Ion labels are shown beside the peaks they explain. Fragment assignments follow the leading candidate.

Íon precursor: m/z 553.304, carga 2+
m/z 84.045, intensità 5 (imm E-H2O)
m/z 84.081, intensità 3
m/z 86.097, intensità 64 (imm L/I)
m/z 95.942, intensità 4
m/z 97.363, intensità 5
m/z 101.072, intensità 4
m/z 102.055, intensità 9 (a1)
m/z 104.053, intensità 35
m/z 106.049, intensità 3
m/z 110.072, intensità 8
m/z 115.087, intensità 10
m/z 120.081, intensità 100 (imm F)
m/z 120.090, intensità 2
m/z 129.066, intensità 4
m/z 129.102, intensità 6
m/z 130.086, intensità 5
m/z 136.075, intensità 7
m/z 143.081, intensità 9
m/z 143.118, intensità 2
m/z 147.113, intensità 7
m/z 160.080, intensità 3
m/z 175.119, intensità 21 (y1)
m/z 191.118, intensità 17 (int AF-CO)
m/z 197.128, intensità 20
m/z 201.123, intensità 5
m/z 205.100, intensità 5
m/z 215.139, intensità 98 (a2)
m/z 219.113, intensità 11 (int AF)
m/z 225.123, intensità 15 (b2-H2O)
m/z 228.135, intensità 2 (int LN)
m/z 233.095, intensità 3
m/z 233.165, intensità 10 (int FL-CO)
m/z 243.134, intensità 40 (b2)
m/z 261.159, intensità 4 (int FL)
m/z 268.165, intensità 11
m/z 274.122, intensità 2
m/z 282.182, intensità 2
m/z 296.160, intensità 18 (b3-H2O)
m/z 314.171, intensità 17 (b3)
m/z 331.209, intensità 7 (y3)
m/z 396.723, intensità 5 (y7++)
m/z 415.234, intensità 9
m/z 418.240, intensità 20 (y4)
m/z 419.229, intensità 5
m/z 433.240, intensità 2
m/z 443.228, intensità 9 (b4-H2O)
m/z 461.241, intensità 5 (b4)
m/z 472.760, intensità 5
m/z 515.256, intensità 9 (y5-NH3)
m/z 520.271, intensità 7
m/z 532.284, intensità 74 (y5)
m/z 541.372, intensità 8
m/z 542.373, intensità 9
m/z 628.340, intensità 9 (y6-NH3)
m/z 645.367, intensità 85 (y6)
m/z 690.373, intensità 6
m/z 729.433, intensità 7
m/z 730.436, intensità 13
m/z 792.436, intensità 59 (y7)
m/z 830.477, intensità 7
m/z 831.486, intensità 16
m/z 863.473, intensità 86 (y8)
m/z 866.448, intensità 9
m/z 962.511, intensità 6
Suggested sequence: ELAFLNSGVR
Posterior probability: 99%
Formula: C49H80N14O15 | Calculated mass: 1104.5928 Da | Share of listed intensity explained: 74% | Backbone bonds with an ion: 7 of 9 | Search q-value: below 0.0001 | From protein: DNA gyrase subunit B (gyrB, A1AZ36) | Location: 206-215 | Species: Paracoccus denitrificans

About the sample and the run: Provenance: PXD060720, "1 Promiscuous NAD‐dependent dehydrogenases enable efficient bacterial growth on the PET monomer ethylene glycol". Source species: Paracoccus denitrificans SD1. Recorded for this sample: material: cells. Digestion enzyme: trypsin. The instrument was Orbitrap Exploris 480, and the fragmentation method was HCD.